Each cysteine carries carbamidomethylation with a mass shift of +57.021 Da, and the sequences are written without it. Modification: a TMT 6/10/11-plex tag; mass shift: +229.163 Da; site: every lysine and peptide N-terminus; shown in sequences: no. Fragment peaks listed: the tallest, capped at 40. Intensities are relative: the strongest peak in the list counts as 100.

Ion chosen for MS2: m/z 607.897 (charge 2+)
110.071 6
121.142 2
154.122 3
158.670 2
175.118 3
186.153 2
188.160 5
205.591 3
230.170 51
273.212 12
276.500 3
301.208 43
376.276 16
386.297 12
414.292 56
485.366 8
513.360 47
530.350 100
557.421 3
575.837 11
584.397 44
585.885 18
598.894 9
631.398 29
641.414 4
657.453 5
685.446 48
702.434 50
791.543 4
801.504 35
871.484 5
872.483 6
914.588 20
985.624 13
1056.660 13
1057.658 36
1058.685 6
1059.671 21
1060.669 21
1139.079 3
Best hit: ALVATPGK
Assignment confidence: 0.99
Chemical formula: C50[13C]8H101N11[15N]2O14
Theoretical neutral mass: 1213.7800 Da
Cleavages seen: 6 of 7
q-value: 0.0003
From protein: Nucleolin (NCL, A0ABI7ZIZ4)
Explained peaks: 376.276 is y1+ +K; 530.350 is y3+ +PG; 631.398 is y4+ +T; 702.434 is y5+ +A; 801.504 is y6+ +V; 914.588 is y7+ +L; 301.208 is b1+ +A; 414.292 is b2+ +L; 513.360 is b3+ +V; 584.397 is b4+ +A; 685.446 is b5+ +T; 273.212 is a1+; 386.297 is a2+; 485.366 is a3+; 657.453 is a5+; 598.894 is prec-H2O++; 230.170 is intact tag

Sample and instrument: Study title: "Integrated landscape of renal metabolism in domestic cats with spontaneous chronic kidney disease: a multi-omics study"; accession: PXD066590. The origin of the sample is Felis catus. The sample: material: kidney medulla. The peptides result from digestion with trypsin. Acquisition instrument: Orbitrap Fusion Lumos.